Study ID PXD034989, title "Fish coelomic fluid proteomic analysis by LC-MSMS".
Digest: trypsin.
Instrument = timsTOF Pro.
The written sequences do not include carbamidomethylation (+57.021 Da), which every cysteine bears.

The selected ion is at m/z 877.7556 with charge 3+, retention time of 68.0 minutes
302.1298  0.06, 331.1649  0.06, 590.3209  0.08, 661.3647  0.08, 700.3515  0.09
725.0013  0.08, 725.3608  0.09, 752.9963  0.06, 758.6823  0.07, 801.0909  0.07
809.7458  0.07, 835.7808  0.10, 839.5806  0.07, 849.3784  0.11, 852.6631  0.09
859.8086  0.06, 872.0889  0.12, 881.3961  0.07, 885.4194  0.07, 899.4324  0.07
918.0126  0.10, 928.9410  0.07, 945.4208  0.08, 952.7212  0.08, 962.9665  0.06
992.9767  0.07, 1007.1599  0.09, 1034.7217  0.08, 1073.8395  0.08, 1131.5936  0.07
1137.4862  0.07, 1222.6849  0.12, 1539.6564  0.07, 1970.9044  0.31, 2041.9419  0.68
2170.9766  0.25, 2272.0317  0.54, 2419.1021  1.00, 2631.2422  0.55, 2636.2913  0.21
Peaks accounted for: 1970.9044 y18 | 2041.9419 y19 +A | 2170.9766 y20 +E | 2272.0317 y21 +T | 2419.1021 y22 +F | 590.3209 b5 | 2631.2422 p
Rank 1: VLFTEADQELLLHDCSAEPAASSK
P(correct): 0.60
Also possible: none of these [0.40]
Observed mass: 2630.245 Da